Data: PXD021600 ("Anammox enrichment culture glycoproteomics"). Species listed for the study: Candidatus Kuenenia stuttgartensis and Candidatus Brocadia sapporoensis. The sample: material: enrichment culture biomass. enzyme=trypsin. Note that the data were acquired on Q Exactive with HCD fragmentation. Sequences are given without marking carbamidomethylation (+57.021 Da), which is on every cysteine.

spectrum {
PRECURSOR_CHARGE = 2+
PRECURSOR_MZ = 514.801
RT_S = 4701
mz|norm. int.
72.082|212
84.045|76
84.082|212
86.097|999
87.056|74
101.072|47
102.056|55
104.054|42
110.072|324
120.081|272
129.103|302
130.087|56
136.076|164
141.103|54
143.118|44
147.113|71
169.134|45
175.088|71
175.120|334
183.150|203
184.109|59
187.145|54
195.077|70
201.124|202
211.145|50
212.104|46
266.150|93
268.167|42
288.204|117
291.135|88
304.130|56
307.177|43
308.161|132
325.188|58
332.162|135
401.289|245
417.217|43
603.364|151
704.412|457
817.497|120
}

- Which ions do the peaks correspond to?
    175.120 y1 +R
  288.204 y2 +I
  401.289 y3 +L
  603.364 y4 +W[Oxidation]
  704.412 y5 +T
  817.497 y6 +I
  212.104 b2 +NP
  325.188 b3 +I
  195.077 b2-17
  307.177 b3-18
  308.161 b3-17
  87.056 a1
  184.109 a2
  183.150 int PI-28
  211.145 int PI
  304.130 int TW[Oxidation]
  417.217 int ITW[Oxidation]
  86.097 imm. L/I

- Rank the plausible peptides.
  NPITW[Oxidation]LIR [90%]

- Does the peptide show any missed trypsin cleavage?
  None present.